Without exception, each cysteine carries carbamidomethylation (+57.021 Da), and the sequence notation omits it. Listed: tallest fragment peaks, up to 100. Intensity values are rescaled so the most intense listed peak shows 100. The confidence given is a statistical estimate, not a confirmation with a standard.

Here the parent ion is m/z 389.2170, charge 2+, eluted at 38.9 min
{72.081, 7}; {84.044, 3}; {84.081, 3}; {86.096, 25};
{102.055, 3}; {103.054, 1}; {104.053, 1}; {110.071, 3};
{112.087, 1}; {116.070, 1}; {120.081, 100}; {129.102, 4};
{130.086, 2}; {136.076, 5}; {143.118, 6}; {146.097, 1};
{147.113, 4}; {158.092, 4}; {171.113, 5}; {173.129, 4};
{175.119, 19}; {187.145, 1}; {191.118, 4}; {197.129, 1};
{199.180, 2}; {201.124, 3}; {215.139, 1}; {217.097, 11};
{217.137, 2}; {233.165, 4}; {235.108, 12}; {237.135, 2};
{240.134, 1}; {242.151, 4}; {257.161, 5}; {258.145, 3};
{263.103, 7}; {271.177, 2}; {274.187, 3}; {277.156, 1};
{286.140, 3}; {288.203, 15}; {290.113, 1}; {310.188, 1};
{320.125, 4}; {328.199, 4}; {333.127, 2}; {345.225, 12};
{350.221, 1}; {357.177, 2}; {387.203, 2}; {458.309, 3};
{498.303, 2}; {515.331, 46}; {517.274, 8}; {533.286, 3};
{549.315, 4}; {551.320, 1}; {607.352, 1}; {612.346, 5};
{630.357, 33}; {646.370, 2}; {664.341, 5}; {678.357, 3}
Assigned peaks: y1 +R (175.12) | y2 +V (274.19) | y3 +A (345.23) | y4 +L (458.31) | y5 +G (515.33) | y6 +D (630.36) | b2 +FD (263.10) | b3 +G (320.13) | y1-NH3 (158.09) | y2-NH3 (257.16) | y3-NH3 (328.20) | y5-NH3 (498.30) | y6-H2O (612.35) | a2 (235.11) | int GL-CO (143.12) | int GL (171.11) | int GLA (242.15) | int DGL (286.14) | int DGLA (357.18) | immonium V (72.08) | immonium L/I (86.10) | immonium R-NH3 (112.09) | immonium F (120.08)
Candidate: FDGLAVR
Confidence in the match: 99%
Calculated monoisotopic mass: 776.4181 Da
Bonds covered: 6 of 6
From protein: Transcription elongation factor SPT6 (SPT6, S8ESH5)
Protein's organism: Toxoplasma gondii
Order not shown by the fragments: none

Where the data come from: Sample organism: Toxoplasma gondii ME49. Recorded for this sample: strain: ME49; extract: in-gel tryptic digest. Digested with trypsin. The data come from Orbitrap Eclipse.